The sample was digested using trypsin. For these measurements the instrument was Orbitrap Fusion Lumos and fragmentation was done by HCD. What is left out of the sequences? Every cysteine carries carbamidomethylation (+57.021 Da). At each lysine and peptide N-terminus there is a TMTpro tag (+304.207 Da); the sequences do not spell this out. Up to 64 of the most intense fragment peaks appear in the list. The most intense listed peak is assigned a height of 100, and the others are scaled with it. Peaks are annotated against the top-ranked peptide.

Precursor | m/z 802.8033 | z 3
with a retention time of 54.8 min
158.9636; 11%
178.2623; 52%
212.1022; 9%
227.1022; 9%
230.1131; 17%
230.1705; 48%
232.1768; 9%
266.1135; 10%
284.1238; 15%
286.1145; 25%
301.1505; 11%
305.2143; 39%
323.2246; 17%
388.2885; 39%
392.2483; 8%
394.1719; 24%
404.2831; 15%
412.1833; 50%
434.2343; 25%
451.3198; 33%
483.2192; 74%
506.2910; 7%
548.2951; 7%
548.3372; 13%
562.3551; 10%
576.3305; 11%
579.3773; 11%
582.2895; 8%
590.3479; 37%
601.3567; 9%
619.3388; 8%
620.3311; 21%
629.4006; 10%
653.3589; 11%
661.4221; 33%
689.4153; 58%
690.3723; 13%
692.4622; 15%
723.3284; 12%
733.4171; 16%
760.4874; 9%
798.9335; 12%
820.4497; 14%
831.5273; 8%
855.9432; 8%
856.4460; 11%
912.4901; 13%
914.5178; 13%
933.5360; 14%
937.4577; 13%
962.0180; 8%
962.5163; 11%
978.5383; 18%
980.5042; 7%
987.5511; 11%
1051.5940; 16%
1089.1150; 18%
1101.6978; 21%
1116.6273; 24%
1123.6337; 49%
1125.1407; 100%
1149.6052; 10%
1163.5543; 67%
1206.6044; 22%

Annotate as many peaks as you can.
y1 451.32 | y2 579.38 | y3 692.46 | y7 1101.70 | y8 2+ 629.40 | b1 392.25 | b2 506.29 | b3 620.33 | b4 733.42 | b5 820.45 | b6 933.54 | b8 1149.61 | b9 2+ 653.36 | b14 2+ 914.52 | b15 2+ 978.54 | y2-NH3 562.36 | whole tag 305.21

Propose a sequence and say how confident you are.
SNNISISERPVNVLQK
Probability correct: 0.99

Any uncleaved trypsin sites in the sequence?
None present.

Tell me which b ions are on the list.
b1, b2, b3, b4, b5, b6, b8, b9, b14 and b15.

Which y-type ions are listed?
y1, y2, y3, y7 and y8.

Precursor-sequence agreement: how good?
The calculated m/z equals 802.8035; accordingly, the error equals -0.3 ppm.